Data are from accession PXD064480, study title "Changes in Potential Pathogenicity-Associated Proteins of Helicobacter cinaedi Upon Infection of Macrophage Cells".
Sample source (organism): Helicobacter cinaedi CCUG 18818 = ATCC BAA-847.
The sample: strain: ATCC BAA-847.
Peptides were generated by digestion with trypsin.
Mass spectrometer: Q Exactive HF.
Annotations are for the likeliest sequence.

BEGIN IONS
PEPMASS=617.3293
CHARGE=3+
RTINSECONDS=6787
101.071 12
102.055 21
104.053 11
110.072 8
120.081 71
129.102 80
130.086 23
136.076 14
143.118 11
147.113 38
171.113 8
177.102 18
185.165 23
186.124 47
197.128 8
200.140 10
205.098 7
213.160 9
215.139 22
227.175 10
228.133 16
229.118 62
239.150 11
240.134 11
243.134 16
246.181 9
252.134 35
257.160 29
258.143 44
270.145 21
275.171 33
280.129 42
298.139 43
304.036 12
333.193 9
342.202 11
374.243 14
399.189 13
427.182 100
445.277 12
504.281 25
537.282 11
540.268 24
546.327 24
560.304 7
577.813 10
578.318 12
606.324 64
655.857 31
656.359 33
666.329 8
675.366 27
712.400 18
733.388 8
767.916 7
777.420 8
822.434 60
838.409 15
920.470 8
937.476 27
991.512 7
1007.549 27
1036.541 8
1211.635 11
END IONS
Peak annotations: y1 +K = 147.113 | y2 +Q = 275.171 | y3 +V = 374.243 | y4 +A = 445.277 | y5 +T = 546.327 | y6 +E = 675.366 | y7 +F = 822.434 | y9 +GK = 1007.549 | y9^2 = 504.281 | y10^2 +F = 577.813 | y11 +G = 1211.635 | y11^2 = 606.324 | y12^2 +V = 655.857 | y13^2 +L = 712.400 | b3 +(-17.03)-QSV = 298.139 | b4 +E = 427.182 | b5 +L = 540.268 | y1-18 = 129.102 | y1-17 = 130.086 | y2-18 = 257.160 | y2-17 = 258.143 | y14-18^2 = 767.916 | b3-18 = 280.129 | a3 = 270.145 | a4 = 399.189 | internal AV-28 = 143.118 | internal AV = 171.113 | internal GF-28 = 177.102 | internal LV-28 = 185.165 | internal GK = 186.124 | internal VQ-28 = 200.140 | internal GF = 205.098 | internal LV = 213.160 | internal EL-28 = 215.139 | internal VQ = 228.133 | internal VE = 229.118 | internal EL = 243.134 | internal FGK = 333.193 | internal VEL = 342.202 | immonium Q = 101.071 | immonium E = 102.055 | immonium F = 120.081 | y10^2 13C = 578.318 | y12^2 13C = 656.359
Possible sequences:
1. (-17.03)-QSVELVGFGKFETAVQK	very high
Mass error: +2.1 ppm | Matched intensity: 84% | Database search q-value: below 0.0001 | From protein: DNA-binding protein HU (hup, A0AAI8QHU3) | Organism: Helicobacter cinaedi | Neutral mass: 1848.966 Da | Order not shown by the fragments: Q1-V3, G9-K10